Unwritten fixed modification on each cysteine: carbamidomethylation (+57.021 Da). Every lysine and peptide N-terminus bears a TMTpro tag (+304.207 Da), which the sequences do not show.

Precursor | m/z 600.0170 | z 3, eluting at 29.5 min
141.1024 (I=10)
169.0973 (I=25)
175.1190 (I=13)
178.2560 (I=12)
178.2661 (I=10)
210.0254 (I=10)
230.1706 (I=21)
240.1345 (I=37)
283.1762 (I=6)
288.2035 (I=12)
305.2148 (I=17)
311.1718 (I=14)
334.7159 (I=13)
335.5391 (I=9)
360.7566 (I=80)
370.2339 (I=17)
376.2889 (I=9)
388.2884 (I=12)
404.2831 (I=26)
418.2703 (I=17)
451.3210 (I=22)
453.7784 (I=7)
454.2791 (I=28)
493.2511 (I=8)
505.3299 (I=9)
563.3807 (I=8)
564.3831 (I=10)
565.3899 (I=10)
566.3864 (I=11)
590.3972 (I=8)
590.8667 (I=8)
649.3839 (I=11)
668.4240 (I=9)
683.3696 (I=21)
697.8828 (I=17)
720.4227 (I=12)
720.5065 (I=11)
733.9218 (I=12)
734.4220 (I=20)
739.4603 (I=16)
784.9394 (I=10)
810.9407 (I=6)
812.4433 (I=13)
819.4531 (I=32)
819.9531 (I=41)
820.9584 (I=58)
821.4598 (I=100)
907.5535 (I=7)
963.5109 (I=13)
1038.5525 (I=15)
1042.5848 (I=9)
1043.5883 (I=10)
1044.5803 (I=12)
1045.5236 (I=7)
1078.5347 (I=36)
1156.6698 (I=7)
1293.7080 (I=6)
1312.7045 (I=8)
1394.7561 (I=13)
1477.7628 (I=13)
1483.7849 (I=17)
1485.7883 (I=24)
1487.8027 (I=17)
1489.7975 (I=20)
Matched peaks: 360.7566 y3^2; 1078.5347 b8; 404.2831 b1; 451.3210 y1; 305.2148 cleaved tag; 418.2703 y4^2; 697.8828 y10^2; 1394.7561 y10; 963.5109 b7; 720.4227 b5; 720.5065 y3; 649.3839 b4; 376.2889 a1; 505.3299 b2; 590.3972 y2-NH3; 1293.7080 y9
Leading candidate: VTSGAQDDLRK
Certainty: firm
PTMs: only the fixed ones | Formula: C64[13C]14H134N18[15N]4O25 | Share of listed intensity explained: 27% | Cleavages seen: 7 of 10 | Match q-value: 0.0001 | Protein match: Mitochondrial inner membrane m-AAA protease component paraplegin (Spg7, Q3ULF4)

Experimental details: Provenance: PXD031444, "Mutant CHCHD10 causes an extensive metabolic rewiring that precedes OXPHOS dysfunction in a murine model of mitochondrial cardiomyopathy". The material is from Mus musculus. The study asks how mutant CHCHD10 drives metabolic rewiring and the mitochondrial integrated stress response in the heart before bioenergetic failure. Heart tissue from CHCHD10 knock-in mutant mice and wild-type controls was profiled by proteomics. Conditions of this sample: material: heart. Digestion enzyme: trypsin. Which instrument and fragmentation? Orbitrap Fusion Lumos and HCD.